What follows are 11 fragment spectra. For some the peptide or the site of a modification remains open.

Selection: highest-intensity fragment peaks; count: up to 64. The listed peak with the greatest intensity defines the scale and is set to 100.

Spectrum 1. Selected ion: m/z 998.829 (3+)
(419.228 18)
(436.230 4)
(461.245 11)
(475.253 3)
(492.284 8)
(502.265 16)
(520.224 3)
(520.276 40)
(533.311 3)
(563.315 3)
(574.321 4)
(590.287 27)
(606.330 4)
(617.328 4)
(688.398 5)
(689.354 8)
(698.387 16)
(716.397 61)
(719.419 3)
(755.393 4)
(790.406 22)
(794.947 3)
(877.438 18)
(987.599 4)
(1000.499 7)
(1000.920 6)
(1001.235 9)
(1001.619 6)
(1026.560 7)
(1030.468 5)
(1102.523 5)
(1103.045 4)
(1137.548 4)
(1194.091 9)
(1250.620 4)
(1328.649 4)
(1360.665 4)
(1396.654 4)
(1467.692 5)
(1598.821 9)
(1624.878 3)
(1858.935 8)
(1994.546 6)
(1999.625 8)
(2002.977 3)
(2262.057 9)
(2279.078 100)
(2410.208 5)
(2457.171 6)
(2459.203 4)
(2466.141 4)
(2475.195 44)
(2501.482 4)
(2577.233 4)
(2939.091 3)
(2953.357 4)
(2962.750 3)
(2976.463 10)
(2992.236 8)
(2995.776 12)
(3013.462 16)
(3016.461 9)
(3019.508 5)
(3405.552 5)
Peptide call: ASFITPVPGGVGPM[+15.9949]TVAM[+15.9949]LMQSTVESAQR - tentative, 50% / ASFITPVPGGVGPM[+15.9949]TVAMLM[+15.9949]QSTVESAQR - tentative, 40%
These differ only in where the modification sits.
Species: Mus musculus
Assigned peaks (first sequence):
mz,ion
2279.08,y22
716.40,b7
2475.20,y24
520.28,b5
590.29,y5
790.41,y7
419.23,b4
877.44,y8
502.27,b5-18
698.39,b7-18
461.25,y4
1598.82,b17
2262.06,y22-17
1858.94,b19
492.28,a5
689.35,y6
1026.56,b11
2457.17,y24-18
1467.69,y13
688.40,a7
617.33,b6
1396.65,y12
520.22,internal M[+15.9949]LMQ

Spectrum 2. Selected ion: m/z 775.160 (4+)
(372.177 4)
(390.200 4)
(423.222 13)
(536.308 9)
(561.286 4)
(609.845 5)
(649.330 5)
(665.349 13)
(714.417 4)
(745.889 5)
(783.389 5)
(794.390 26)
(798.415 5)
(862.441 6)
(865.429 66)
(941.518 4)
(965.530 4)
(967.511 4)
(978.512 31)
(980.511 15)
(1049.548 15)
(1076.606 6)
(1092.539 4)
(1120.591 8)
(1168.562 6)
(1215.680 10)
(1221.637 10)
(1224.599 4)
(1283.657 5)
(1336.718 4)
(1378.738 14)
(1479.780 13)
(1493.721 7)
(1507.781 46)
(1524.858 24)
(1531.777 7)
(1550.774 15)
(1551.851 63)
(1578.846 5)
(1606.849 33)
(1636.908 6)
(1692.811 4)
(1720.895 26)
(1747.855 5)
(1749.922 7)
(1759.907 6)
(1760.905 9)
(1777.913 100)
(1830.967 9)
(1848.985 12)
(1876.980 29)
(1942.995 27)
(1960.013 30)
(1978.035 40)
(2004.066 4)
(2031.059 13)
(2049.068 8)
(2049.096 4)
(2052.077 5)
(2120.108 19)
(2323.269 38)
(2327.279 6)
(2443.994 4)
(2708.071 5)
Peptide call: VLAHFLHFHLYEVNGVTAALAEELFEK - firm, 99%
Modified residues: none
Species: Mus musculus
Assigned peaks:
mz,ion
1777.91,b15
865.43,y7
1507.78,b12
1978.04,b17
1606.85,b13
978.51,y8
1960.01,b17-18
1876.98,b16
1720.90,b14
794.39,y6
2120.11,b19
980.51,b17-18^2+
1049.55,y9
1378.74,b11
665.35,y5
423.22,y3
1479.78,a12
2031.06,b18-18
1848.99,a16
1221.64,y11
1215.68,b10
536.31,y4
1760.91,b15-18 13C
2049.07,b18
1120.59,y10
1749.92,a15
1759.91,b15-18
1578.85,a13
372.18,internal EEL
390.20,internal ELF
965.53,b8

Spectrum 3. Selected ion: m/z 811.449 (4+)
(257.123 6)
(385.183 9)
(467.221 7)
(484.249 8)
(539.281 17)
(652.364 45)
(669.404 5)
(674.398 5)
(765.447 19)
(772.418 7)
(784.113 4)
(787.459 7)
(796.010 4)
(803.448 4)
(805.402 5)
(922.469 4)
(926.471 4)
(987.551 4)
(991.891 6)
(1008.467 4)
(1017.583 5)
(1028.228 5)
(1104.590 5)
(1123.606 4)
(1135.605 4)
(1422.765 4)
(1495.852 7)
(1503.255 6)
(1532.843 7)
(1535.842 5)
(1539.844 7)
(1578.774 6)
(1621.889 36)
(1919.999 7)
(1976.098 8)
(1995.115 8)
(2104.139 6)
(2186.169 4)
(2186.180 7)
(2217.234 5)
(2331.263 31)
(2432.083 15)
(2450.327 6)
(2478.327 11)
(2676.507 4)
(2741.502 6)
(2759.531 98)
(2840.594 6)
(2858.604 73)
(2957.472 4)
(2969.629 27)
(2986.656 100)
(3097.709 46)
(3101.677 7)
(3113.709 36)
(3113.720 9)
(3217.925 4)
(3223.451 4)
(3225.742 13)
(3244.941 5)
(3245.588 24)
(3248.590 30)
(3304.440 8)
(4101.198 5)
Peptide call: GAQQVSNLIHSLGLNHHLIALNFIITSFGK - good, 90%
Modified residues: none
Species: Mus musculus
Assigned peaks:
mz,ion
2986.66,y27
2759.53,y25
2858.60,y26
3097.71,y28-17
652.36,y6
1621.89,p^2+
2331.26,b22
2969.63,y27-17
765.45,y7
539.28,y5
2478.33,b23
385.18,b4
1995.12,y18
484.25,b5
787.46,y14^2+
1539.84,b29-18^2+
467.22,b5-17
1920.00,b18
2450.33,a23
2840.59,y26-18
2104.14,b20
257.12,b3
2741.50,y25-18
2217.23,b21

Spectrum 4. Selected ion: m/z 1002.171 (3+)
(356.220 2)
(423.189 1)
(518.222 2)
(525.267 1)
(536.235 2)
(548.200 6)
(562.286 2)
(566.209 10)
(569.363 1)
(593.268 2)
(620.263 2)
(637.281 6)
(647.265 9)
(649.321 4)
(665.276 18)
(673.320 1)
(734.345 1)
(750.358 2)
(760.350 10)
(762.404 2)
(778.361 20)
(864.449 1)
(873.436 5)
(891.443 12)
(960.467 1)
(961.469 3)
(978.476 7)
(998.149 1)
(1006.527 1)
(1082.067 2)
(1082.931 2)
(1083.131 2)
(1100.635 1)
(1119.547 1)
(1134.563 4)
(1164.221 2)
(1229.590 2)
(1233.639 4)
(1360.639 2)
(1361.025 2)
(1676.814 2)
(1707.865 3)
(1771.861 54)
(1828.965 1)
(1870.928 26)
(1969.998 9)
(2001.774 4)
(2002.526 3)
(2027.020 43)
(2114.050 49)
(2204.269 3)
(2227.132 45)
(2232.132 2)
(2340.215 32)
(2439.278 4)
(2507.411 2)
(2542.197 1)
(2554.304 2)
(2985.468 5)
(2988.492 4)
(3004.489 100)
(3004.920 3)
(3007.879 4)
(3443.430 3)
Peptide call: ESSFDVILSGVVPGSTSLHSAEVLAEM[+15.9949]AR - good, 90%
Modified residues: oxidation on M27
Species: Mus musculus
Assigned peaks:
mz,ion
3004.49,p
1771.86,y17
2114.05,y21
2227.13,y22
2027.02,y20
2340.22,y23
1870.93,y18
778.36,b7
665.28,b6
891.44,b8
566.21,b5
760.35,b7-18
647.27,b6-18
1970.00,y19
978.48,b9
637.28,a6
548.20,b5-18
873.44,b8-18
1134.56,b11
1233.64,b12
2439.28,y24
1707.87,y17-64
2554.30,y25
1229.59,y11
593.27,y5
960.47,b9-18

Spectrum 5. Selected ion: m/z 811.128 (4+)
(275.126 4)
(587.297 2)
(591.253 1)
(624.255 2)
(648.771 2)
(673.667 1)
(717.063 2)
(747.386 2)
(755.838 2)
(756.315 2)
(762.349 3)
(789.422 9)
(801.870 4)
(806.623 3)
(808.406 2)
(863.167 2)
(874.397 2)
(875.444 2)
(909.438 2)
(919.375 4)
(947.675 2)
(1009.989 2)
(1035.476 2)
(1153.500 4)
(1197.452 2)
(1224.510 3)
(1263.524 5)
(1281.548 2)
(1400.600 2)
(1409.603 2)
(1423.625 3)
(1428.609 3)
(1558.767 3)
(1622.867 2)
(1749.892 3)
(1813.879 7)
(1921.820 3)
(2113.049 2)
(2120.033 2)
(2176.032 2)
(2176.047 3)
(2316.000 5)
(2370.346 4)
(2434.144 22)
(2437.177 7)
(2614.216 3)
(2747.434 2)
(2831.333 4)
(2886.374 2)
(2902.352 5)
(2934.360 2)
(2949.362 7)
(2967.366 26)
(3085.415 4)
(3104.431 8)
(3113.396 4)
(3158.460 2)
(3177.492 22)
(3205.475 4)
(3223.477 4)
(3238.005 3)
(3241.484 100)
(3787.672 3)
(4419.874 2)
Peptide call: HHHTDGAYFGTGFPHM[+15.9949]LFM[+15.9949]VHPEYRPK - good, 90%
Modified residues: oxidation on M16 and oxidation on M19
Assigned peaks:
mz,ion
3241.48,p
2967.37,y25
789.42,y6
3104.43,y26
2949.36,y25-18
1813.88,y14
1263.52,b12-18
2316.00,b20
275.13,b2
919.38,b8
1224.51,b11
1428.61,b13
806.62,p-18^4+
1749.89,y14-64
2614.22,y22
2176.05,y18
756.32,b7
1281.55,b12

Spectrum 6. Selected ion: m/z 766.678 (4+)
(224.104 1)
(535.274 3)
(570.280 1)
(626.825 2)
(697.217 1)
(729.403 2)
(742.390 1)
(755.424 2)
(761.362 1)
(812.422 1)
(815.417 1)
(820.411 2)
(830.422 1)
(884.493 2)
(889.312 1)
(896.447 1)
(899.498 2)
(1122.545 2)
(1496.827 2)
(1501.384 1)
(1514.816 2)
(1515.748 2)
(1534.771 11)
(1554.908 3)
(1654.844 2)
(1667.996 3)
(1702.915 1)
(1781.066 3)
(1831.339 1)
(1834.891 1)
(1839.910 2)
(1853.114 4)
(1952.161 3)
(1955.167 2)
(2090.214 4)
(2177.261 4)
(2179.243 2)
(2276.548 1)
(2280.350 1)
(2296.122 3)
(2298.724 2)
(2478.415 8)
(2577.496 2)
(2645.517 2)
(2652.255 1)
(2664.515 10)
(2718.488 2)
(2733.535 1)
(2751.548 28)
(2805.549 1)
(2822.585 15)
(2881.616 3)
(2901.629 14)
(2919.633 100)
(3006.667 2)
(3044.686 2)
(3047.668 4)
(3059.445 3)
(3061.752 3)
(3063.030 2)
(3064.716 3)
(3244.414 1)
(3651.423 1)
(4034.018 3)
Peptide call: GSPASSVSTLSHTAILIVQYLQRGLSLHK - good, 90%
Modified residues: none
Species: Mus musculus
Assigned peaks:
mz,ion
2919.63,y27
2751.55,y25
2822.59,y26
2901.63,y27-18
2664.52,y24
2478.42,y22
2090.21,y18
2177.26,y19
1781.07,y15
1554.91,y13
1668.00,y14
2577.50,y23
3006.67,y28
2805.55,y26-17
224.10,b3-18
2733.54,y25-18

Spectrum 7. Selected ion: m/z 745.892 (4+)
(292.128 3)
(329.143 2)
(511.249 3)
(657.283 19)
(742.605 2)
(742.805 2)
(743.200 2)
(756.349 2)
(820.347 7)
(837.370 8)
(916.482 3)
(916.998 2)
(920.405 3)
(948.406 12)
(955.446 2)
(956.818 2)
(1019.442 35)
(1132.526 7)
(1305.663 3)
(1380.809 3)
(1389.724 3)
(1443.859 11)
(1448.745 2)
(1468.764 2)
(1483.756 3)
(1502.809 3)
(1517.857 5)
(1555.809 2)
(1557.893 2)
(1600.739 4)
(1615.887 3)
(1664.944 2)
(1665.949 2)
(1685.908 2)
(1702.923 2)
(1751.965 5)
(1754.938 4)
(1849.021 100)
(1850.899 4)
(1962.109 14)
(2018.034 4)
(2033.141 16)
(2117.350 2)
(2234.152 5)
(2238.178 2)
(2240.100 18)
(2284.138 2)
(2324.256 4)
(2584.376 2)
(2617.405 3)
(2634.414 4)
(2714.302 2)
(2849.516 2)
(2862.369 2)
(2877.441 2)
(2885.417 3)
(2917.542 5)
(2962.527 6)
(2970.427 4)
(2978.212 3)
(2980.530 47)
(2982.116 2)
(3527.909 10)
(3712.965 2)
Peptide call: HC[+57.0215]VLM[+15.9949]YQALPSFHAIFRPHQALLSK - good, 90%
Modified residues: carbamidomethylation on C2 and oxidation on M5
Species: Mus musculus
Assigned peaks:
mz,ion
1849.02,y16
2980.53,p
1019.44,b8
657.28,b5
2033.14,y18
1962.11,y17
948.41,b7
820.35,b6
1132.53,b9
1751.97,y15
1517.86,y13
2324.26,y20
1600.74,b13
1380.81,y12
292.13,internal YQ
920.41,a7
1665.95,y14 13C
955.45,b8-64
329.14,b5^2+
756.35,b6-64
1664.94,y14
2584.38,y22

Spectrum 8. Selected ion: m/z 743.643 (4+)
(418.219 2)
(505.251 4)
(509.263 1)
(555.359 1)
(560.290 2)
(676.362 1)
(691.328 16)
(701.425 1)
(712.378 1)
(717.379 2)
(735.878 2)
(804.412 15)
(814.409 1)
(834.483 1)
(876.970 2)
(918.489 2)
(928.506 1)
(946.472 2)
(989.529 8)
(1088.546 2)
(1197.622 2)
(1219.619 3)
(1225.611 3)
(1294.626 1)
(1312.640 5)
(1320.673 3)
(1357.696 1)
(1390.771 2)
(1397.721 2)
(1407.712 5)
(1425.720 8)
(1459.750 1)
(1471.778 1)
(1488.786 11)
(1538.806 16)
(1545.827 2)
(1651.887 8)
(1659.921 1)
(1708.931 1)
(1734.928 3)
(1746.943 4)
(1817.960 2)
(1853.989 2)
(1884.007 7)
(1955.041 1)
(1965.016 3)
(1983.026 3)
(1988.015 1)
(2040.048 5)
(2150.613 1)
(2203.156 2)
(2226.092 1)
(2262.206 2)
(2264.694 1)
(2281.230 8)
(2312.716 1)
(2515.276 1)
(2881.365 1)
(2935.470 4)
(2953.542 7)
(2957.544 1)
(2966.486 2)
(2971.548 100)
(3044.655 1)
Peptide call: VRTVVSGSC[+57.0215]AAHSLLITTEGKLWSWGR - firm, 99%
Modified residues: carbamidomethylation on C9
Species: Mus musculus
Assigned peaks:
mz,ion
2971.55,p
1538.81,b15
691.33,y5
804.41,y6
989.53,y8
1425.72,b14
1651.89,b16
2281.23,b22
1884.01,y16
1312.64,b13
2040.05,b20
1407.71,b14-18
1746.94,y15
505.25,y4
1734.93,b17-18
1225.61,b12
1965.02,b19-18
1219.62,y10
1983.03,b19
1320.67,y11
918.49,b18-18^2+
717.38,y12^2+
1088.55,b11
418.22,y3
876.97,b17^2+
1397.72,a14
1853.99,b18
946.47,b9
1294.63,b13-18
555.36,b5
1955.04,y17
1659.92,y14
509.26,b10^2+

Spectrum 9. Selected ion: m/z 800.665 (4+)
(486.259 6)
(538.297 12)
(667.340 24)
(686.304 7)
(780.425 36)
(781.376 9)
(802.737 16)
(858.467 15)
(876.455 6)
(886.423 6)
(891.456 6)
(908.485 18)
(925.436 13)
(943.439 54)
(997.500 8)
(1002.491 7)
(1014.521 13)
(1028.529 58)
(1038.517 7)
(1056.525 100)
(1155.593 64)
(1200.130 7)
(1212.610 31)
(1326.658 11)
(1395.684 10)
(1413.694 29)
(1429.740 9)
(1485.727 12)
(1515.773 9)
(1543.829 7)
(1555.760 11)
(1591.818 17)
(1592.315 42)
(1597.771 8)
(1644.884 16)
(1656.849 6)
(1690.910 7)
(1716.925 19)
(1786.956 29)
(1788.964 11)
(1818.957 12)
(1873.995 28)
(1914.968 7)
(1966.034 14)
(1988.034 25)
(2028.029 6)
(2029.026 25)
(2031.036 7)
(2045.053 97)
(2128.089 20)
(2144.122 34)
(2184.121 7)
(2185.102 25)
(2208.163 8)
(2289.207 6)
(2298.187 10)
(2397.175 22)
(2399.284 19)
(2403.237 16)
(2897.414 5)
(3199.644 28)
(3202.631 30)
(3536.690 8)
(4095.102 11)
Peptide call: FYHHTISGIVGNSAATLLTTIEEM[+15.9949]HLLSK - good, 90%
Modified residues: oxidation on M24
Species: Mus musculus
Assigned peaks:
mz,ion
1056.53,b9
2045.05,y19
1155.59,b10
1028.53,a9
943.44,b8
2144.12,y20
1212.61,b11
1786.96,y16
1413.69,b13
3199.64,p
1874.00,y17
1988.03,y18
1644.88,y14
858.47,y15^2+
1014.52,y19-17^2+
925.44,b8-18
1555.76,b15
1326.66,b12
1395.68,b13-18
781.38,b6-18
1002.49,y8
1038.52,b9-18
1543.83,y13
686.30,b5
886.42,b7
2028.03,y19-17

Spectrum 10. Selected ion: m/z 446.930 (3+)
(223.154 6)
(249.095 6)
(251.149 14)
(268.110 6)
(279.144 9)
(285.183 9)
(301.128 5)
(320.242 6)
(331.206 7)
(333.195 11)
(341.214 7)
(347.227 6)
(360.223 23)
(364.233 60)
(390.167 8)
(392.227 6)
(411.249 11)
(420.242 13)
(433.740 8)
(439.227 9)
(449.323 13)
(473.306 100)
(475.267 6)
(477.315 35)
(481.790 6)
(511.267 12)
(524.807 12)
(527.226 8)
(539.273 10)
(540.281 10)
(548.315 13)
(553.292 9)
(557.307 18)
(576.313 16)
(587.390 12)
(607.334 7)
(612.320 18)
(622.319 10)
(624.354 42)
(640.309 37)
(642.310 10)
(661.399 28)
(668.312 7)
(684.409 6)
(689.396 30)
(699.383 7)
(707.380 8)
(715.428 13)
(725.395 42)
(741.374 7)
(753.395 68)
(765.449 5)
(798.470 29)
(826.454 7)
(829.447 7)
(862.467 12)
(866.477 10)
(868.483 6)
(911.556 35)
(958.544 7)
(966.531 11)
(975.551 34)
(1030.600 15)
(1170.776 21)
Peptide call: LLHLM[+15.9949]EILNVK - firm, 99%
Modified residues: oxidation on M5
Species: Mus musculus
Assigned peaks:
mz,ion
473.31,y4
753.40,b6
364.23,b3
725.40,a6
624.35,b5
477.32,b4
911.56,y8-64
975.55,y8
689.40,b6-64
798.47,y7-64
360.22,y3
251.15,internal LH
449.32,a4
715.43,y6
862.47,y7
511.27,internal LHLM[+15.9949]
866.48,b7
285.18,y5-17^2+
390.17,internal LM[+15.9949]E
433.74,b7^2+
527.23,internal HLM[+15.9949]E
341.21,internal ILN
223.15,internal LH-28

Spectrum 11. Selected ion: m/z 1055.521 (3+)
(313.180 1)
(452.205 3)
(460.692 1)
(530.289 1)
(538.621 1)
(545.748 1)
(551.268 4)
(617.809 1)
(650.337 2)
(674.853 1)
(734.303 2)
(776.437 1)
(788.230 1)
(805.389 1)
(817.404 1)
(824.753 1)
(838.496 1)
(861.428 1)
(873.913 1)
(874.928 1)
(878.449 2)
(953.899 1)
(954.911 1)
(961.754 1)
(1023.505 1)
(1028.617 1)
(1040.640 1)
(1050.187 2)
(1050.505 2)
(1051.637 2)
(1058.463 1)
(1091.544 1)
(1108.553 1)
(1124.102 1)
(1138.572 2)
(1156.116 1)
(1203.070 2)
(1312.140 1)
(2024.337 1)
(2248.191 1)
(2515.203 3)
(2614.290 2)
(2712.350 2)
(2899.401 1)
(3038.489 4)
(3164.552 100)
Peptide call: AGHWVVLDELNLASQSILEGLNAC[+57.0215]FDHR - good, 90%
Modified residues: carbamidomethylation on C24
Species: Mus musculus
Assigned peaks:
mz,ion
3164.55,p
551.27,b5
452.21,b4
2515.20,y22
650.34,b6
2614.29,y23
734.30,y5
878.45,b8
873.91,y15^2+
817.40,b15^2+
2899.40,y25
617.81,b11^2+

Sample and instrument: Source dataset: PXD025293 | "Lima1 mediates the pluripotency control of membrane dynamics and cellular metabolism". Derived from Mus musculus. Protease: trypsin. MS instrument: timsTOF Pro. Charge deconvolution was applied to those fragments whose charge was readable.